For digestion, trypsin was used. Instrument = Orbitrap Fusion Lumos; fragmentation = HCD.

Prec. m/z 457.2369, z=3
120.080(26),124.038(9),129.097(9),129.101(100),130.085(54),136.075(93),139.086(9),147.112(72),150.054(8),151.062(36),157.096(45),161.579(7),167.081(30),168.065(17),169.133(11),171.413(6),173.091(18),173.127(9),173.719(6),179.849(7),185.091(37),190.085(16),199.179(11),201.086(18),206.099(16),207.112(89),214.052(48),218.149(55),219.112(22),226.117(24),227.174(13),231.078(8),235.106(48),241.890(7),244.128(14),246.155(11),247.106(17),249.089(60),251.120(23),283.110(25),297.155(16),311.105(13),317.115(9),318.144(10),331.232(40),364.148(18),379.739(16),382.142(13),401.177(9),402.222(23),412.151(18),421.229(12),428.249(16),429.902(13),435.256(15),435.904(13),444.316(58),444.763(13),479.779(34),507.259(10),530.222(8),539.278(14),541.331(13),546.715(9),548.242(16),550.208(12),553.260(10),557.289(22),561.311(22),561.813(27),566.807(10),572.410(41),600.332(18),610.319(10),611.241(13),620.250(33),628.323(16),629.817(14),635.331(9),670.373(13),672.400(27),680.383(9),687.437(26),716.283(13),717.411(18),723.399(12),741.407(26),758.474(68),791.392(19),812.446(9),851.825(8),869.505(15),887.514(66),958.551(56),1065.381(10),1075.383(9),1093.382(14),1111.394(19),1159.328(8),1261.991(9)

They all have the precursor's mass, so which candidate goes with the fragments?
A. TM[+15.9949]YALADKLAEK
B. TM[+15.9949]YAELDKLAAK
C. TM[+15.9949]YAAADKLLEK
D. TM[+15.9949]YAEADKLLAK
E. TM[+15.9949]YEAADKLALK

D, peptide TM[+15.9949]YAEADKLLAK.

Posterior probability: 99%
Peak assignments:
129.101 → y1-H2O
130.085 → y1-NH3
136.075 → immonium Y
147.112 → y1
185.091 → b2-CH4SO
218.149 → y2
231.078 → b2-H2O
249.089 → b2
331.232 → y3
364.148 → int(YAE)
379.739 → y7++
382.142 → int(M[+15.9949]YA)
412.151 → b3
428.249 → int(ADKL)
435.256 → y8-H2O++
435.904 → p-CH4SO+++
444.316 → y4
479.779 → y9++
561.311 → y10++
561.813 → y10++ M+1
572.410 → y5
687.437 → y6
758.474 → y7
869.505 → y8-H2O
887.514 → y8
958.551 → y9